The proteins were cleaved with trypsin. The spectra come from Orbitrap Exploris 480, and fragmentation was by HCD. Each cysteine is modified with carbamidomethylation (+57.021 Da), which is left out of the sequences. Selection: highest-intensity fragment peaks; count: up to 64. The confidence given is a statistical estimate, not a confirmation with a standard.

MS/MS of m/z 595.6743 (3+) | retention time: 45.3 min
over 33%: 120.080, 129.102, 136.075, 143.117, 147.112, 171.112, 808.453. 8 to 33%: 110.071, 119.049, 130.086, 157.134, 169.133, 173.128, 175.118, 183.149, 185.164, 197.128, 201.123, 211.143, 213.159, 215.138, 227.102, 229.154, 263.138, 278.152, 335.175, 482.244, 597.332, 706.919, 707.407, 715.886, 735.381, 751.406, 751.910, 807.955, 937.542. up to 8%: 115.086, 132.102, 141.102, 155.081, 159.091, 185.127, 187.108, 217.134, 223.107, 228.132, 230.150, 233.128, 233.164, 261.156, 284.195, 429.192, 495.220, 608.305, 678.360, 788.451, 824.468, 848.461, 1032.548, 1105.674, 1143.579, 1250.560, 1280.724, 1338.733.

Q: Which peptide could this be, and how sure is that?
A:
1) AVLALREPSLGPVFGMK 0.99

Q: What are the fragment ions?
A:
- imm. F, 120.080
- y1-H2O, 129.102
- y1-NH3, 130.086
- a2, 143.117
- y1, 147.112
- internal GP, 155.081
- internal LA-CO, 157.134
- internal PV-CO, 169.133
- b2, 171.112
- internal SL-CO, 173.128
- internal LA, 185.127
- internal VL-CO, 185.164
- internal PV, 197.128
- internal SL, 201.123
- internal VL, 213.159
- internal EP, 227.102
- y2, 278.152
- b3, 284.195
- y3, 335.175
- y4, 482.244
- y6, 678.360
- y13^2, 715.886
- y7, 735.381
- y14^2, 751.406
- y14^2+i, 751.910
- y15^2, 807.955
- y15^2+i, 808.453
- y8, 848.461
- b9, 937.542
- y10, 1032.548
- y11-H2O, 1143.579

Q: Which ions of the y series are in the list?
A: y1, y2, y3, y4, y6, y7, y8, y10, y13, y14 and y15.

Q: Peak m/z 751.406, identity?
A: m/z 751.406 is identified as y14^2, representing the last 14 residues (ALREPSLGPVFGMK), charge 2+.

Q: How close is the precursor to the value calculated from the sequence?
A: The m/z should be 595.6746 in theory, so the error is -0.4 ppm.

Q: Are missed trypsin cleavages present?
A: No cut occurred after R6, so the count is 1.